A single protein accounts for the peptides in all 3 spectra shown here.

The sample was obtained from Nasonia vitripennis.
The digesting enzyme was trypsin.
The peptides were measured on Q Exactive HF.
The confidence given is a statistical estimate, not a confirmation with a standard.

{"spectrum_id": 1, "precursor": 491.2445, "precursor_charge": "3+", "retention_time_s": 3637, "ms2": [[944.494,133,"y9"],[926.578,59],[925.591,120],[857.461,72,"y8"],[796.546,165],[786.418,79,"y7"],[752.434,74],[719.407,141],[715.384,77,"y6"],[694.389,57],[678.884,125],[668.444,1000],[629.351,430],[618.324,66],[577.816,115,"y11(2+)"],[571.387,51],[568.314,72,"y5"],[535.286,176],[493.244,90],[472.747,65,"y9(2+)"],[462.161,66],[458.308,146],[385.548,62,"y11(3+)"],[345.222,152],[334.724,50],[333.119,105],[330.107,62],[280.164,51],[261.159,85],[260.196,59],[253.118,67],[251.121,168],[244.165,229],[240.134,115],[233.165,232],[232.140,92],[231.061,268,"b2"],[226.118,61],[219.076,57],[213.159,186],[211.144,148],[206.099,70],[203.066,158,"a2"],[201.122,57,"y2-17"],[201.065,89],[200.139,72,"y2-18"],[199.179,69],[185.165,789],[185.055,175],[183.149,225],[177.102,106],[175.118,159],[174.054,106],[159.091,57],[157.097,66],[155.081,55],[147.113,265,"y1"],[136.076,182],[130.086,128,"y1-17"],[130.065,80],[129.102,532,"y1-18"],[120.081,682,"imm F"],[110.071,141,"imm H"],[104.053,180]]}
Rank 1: DDSPLSAAFHNVAK (firm)

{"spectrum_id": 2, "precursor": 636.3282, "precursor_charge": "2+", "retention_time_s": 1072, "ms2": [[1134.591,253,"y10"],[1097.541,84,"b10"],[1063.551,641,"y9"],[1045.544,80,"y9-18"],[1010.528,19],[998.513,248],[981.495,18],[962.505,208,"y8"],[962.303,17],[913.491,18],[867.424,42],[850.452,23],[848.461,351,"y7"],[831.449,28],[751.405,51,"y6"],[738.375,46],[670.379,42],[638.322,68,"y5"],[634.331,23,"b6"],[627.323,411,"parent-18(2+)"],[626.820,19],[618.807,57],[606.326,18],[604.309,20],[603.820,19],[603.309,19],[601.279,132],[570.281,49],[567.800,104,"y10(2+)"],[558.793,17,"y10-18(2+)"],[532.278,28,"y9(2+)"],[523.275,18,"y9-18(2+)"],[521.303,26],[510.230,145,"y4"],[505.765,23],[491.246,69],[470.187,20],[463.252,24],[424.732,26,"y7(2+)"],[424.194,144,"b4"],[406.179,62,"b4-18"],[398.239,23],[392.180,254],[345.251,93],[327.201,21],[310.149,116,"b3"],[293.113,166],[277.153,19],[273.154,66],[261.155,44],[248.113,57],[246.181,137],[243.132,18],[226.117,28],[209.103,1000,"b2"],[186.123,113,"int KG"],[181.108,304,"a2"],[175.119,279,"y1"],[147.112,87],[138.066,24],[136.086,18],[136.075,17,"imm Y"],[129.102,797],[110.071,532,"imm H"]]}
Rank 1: HATNPLKGYDR (firm)
Apparently also in the isolation window: SGKPTKAPQDEL (2+), giving b3 273.154, y5 601.279, y9 998.513, b10 1010.528

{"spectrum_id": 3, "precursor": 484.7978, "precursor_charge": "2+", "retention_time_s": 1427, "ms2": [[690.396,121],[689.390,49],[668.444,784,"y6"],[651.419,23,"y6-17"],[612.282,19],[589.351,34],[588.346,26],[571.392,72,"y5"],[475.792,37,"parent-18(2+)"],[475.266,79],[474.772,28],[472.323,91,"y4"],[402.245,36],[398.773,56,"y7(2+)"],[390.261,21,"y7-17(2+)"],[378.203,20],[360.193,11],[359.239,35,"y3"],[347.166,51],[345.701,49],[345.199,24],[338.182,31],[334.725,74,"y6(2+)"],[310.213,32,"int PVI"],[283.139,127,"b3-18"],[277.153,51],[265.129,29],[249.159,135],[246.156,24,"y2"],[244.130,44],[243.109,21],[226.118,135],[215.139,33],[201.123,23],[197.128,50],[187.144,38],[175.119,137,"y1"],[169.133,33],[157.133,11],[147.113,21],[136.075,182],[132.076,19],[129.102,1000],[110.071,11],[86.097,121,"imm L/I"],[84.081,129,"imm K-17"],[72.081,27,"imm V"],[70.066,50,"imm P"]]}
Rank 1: GDKPVILAR (firm)
Apparently also in the isolation window: YLTLKGDR (2+), giving b2 277.153, y3 347.166, b3 378.203, y5 588.346, y6 689.390

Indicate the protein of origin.
Protein disulfide-isomerase (A0A7M7G183).

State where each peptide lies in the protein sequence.
DDSPLSAAFHNVAK (163-176), GDKPVILAR (317-325), HATNPLKGYDR (476-486).

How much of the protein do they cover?
They cover 7% of the protein, 34 of its 498 residues.